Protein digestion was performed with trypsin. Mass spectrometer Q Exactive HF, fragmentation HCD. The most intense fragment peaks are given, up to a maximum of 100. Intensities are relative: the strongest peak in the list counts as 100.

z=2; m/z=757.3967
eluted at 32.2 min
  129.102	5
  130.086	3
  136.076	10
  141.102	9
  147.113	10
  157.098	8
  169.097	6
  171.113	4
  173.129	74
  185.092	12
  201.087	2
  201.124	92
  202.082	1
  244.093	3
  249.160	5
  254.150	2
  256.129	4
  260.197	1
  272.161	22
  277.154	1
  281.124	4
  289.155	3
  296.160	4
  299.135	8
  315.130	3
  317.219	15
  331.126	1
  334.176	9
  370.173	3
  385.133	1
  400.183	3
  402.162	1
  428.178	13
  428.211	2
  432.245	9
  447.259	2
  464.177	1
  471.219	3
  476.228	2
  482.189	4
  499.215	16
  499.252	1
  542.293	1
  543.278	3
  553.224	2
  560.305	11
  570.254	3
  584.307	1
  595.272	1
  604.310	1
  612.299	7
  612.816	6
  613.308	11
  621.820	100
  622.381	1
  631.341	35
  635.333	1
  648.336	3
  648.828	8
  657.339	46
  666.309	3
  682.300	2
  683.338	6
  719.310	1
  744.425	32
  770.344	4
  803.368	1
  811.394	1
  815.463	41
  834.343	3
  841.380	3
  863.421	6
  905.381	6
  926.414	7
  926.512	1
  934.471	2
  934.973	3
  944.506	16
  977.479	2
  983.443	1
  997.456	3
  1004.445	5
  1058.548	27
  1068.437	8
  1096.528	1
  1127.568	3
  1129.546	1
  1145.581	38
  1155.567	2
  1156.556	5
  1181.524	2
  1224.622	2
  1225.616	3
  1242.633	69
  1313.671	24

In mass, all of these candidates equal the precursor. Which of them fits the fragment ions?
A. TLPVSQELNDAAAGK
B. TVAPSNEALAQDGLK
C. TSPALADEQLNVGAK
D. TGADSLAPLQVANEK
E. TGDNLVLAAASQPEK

Candidate B.

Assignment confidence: 99%
Peak labels: 621.820 y12²⁺, 201.124 b2, 173.129 a2, 1242.633 y12, 657.339 y13²⁺, 815.463 y8, 1145.581 y11, 631.341 y6, 744.425 y7, 1058.548 y10, 1313.671 y13, 272.161 b3, 499.215 internal-PSNEA, 944.506 y9, 317.219 y3, 428.178 internal-PSNE, 185.092 internal-PS, 613.308 y12-NH3²⁺, 560.305 y5, 147.113 y1, 432.245 y4, 141.102 internal-AP-CO, 299.135 internal-PSN, 157.098 internal-PS-CO, 648.828 y13-NH3²⁺, 612.299 internal-PSNEAL, 169.097 internal-AP, 612.816 y12-H2O²⁺, 129.102 y1-H2O, 281.124 internal-PSN-H2O, 171.113 internal-VA, 256.129 internal-APS, 370.173 internal-APSN, 130.086 y1-NH3, 1225.616 y12-NH3, 1127.568 y11-H2O, 543.278 y5-NH3, 244.093 internal-NE, 315.130 internal-NEA, 648.336 y13-H2O²⁺, 254.150 b3-H2O, 1224.622 y12-H2O, 682.300 b7-NH3, 201.087 internal-EA, 428.211 internal-NEAL, 402.162 internal-SNEA, 331.126 internal-SNE, 202.082 internal-SN, 260.197 y2, 542.293 y5-H2O